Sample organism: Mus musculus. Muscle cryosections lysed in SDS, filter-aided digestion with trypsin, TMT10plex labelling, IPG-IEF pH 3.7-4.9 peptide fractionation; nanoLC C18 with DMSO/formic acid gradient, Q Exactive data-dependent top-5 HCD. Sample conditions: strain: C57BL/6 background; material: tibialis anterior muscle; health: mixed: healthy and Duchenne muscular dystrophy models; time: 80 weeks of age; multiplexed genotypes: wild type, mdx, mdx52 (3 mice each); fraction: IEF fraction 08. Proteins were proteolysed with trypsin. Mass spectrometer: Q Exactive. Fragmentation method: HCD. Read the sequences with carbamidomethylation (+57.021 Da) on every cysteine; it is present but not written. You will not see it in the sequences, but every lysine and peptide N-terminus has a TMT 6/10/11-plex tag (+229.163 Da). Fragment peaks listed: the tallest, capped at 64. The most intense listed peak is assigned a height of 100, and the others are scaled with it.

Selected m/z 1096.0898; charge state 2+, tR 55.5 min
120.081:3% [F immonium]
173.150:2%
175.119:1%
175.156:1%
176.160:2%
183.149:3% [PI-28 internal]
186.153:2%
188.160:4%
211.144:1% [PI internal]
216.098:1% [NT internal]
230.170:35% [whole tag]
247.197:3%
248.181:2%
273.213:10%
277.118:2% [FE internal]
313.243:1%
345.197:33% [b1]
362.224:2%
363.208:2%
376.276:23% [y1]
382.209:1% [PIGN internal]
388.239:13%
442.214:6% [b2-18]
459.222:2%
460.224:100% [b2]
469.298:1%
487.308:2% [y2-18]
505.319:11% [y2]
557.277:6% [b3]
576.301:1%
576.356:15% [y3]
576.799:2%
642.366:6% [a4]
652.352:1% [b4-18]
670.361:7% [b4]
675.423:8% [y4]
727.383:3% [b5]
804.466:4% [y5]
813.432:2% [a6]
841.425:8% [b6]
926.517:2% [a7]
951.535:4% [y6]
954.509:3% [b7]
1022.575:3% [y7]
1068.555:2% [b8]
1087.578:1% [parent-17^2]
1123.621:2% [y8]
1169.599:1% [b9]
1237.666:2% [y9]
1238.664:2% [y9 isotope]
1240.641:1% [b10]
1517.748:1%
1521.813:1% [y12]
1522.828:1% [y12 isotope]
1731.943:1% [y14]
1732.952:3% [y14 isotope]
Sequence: DDPIGNLNTAFEVAEK [firm]
PTMs: only the fixed ones
Formula: C91[13C]8H157N21[15N]2O32
Calculated monoisotopic mass: 2190.1574 Da
Error: +3.5 ppm
Protein match: Alpha-actinin-3 (Actn3, O88990)
Location: 212-227
Organism: Mus musculus